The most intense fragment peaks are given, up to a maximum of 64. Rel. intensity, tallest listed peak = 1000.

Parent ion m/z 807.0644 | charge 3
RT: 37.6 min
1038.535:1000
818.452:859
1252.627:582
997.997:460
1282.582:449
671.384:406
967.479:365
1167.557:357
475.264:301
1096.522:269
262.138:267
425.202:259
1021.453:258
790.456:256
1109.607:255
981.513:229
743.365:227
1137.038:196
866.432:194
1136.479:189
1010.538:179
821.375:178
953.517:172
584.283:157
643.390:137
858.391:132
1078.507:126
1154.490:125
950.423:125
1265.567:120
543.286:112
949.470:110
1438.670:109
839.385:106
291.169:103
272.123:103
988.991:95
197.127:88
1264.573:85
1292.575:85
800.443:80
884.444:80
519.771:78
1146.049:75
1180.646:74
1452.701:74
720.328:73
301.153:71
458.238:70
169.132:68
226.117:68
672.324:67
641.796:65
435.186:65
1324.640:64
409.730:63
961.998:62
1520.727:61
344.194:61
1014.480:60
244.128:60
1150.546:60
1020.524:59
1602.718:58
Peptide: [+42.0106]-LYRPVFYGVDAETGRLDYDK
Confidence in the match: 90%
Modified residues: acetylation on the N-terminus
Monoisotopic mass: 2418.1856 Da
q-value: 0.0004
Protein match: Serine hydroxymethyltransferase (glyA, A5FEF4)
Position in protein: 131-150
Species: Flavobacterium johnsoniae
Neutral mass: 2418.171 Da
Residues the ladder does not order: L1-R3, P4-V5, G14-D17
Interpreted peaks: 1038.535 b(8)+ | 818.452 b(6)+ | 1252.627 b(10)+ | 997.997 b(17)++ | 1282.582 y(11)+ | 671.384 b(5)+ | 967.479 y(8)+ | 1167.557 y(10)+ | 475.264 b(3)+ | 1096.522 y(9)+ | 262.138 y(2)+ | 425.202 y(3)+ | 790.456 a(6)+ | 981.513 b(7)+ | 1137.038 b(19)++ | 866.432 y(7)+ | 1010.538 a(8)+ | 953.517 a(7)+ | 584.283 y(10)++ | 643.390 a(5)+ | 1078.507 y(9)-H2O+ | 1265.567 y(11)-NH3+ | 949.470 y(8)-H2O+ | 1438.670 y(13)+ | 291.169 a(2)+ | 272.123 int(GVD) | 988.991 b(17)-H2O++ | 197.127 int(PV) | 1264.573 y(11)-H2O+ | 800.443 b(6)-H2O+ | 519.771 b(8)++ | 1452.701 b(12)+ | 301.153 b(2)-H2O+ | 458.238 b(3)-NH3+ | 169.132 int(PV-CO) | 641.796 y(11)++ | 435.186 int(YGVD) | 409.730 b(6)++ | 344.194 int(PVF) | 244.128 y(2)-H2O+ | 1020.524 b(8)-H2O+

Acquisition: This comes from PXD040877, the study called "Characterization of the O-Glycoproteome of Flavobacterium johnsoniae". The biological source of the sample is Flavobacterium johnsoniae UW101. Cells fractionated into membrane, soluble and culture fluid; SDS-PAGE, 12 gel bands excised, in-gel trypsin digestion; label-free LC-MS/MS on Orbitrap Fusion Lumos. Sample conditions: strain: UW101; material: soluble fraction; extract: SDS-PAGE gel bands, trypsin digest. The sample was digested using trypsin. These spectra were measured on Orbitrap Fusion Lumos.